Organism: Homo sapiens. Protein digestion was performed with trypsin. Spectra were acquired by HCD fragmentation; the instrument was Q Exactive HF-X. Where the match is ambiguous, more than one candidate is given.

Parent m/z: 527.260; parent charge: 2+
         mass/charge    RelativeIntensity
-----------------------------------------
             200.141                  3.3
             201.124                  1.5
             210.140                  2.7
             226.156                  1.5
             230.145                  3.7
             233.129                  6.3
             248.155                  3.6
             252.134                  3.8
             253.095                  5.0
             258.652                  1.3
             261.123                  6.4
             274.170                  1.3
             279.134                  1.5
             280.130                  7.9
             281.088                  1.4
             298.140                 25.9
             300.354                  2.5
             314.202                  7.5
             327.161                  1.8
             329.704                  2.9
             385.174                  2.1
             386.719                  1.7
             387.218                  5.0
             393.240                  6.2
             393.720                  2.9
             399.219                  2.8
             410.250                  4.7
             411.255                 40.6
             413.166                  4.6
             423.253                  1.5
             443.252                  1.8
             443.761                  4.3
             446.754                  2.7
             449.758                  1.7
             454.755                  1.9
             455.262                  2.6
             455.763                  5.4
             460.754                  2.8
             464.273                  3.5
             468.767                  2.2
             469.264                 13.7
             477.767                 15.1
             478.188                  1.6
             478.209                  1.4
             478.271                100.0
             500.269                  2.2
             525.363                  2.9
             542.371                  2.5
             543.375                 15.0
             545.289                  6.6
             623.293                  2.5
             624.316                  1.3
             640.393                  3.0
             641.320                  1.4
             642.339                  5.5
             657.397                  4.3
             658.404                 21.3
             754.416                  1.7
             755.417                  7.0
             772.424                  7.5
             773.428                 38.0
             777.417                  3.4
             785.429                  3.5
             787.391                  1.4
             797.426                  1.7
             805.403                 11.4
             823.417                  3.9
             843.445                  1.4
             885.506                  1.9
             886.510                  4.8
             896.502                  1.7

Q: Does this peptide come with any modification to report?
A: Yes; phosphorylation on S1, a SILAC label on K5 and a SILAC label on K8.

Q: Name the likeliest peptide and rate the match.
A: S[Phospho]LDDK[Label:2H(4)]PYK[Label:2H(4)] (99%)

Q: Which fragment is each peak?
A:
int. PY-CO: 233.13
int. DK[Label:2H(4)]: 248.16
a(2): 253.10
int. PY: 261.12
b(2): 281.09
b(3)-H3PO4: 298.14
y(2): 314.20
y(5)++: 329.70
y(6)++: 387.22
y(3): 411.26
b(4)-H3PO4: 413.17
y(7)++: 443.76
prec-H3PO4++: 478.27
y(4)-H2O: 525.36
y(4): 543.38
b(5)-H3PO4: 545.29
y(5)-H2O: 640.39
b(6)-H3PO4: 642.34
y(5): 658.40
y(6)-H2O: 755.42
y(6): 773.43
b(7)-H3PO4: 805.40
y(7): 886.51

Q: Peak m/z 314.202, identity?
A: The identity of the m/z 314.202 peak is y(2): the last 2 residues (YK), charge 1+.

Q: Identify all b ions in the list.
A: b2.

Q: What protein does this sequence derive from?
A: Zinc finger protein 22 (ZNF22, P17026), residues 49 to 56.